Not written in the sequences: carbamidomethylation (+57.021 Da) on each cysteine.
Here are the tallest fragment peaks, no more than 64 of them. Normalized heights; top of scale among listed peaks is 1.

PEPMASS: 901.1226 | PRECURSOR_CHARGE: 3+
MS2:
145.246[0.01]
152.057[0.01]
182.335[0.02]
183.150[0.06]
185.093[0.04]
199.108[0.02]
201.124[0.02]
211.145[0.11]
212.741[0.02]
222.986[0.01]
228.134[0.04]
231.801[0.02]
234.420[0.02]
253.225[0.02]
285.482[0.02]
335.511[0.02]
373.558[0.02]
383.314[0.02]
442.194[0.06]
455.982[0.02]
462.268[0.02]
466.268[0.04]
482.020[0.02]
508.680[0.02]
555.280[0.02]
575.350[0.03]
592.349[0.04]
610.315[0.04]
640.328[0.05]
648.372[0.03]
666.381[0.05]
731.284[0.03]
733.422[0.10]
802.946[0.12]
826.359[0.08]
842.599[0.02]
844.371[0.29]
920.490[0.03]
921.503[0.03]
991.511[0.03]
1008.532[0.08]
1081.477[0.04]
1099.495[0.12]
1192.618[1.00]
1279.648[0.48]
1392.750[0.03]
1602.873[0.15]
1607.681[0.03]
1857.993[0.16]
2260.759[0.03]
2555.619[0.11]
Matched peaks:
y4: 462.268
y5: 575.350
y7: 733.422
y9: 921.503
y10: 1008.532
y12: 1192.618
y13: 1279.648
y13 2+: 640.328
y16: 1602.873
y19: 1857.993
b7: 731.284
b8: 844.371
b11: 1099.495
y10-NH3: 991.511
y19-H2O 2+: 920.490
b8-H2O: 826.359
b11-H2O: 1081.477
int(LP-CO): 183.150
int(SP): 185.093
int(PT): 199.108
int(LS): 201.124
int(LP): 211.145
int(DPTQ): 442.194
int(PGTPL): 466.268
int(PTQDL): 555.280
Leading candidate: SSDPTQDLPGTPLLSPSSSTSALSVTR [probable, 90%]
Elemental formula: C113H189N31O45
Calculated mass: 2700.3454 Da
Species: Mus musculus
Observed mass: 2700.346 Da
Order not fixed by the main ion series: S1-D7, P9-T11, P12-L14, P16-S17, S19-T20, S21-A22, S24-R27

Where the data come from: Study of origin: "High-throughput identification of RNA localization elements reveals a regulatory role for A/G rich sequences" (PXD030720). Sample species: Mus musculus. Sample conditions: material: RNA pull-down eluate from differentiated neuronal cell lysate; extract: desthiobiotinylated RNA affinity purification. The digest was prepared with trypsin. Instrument | Q Exactive HF. Fragment m/z values are singly charged equivalents where a charge could be assigned, and as recorded otherwise.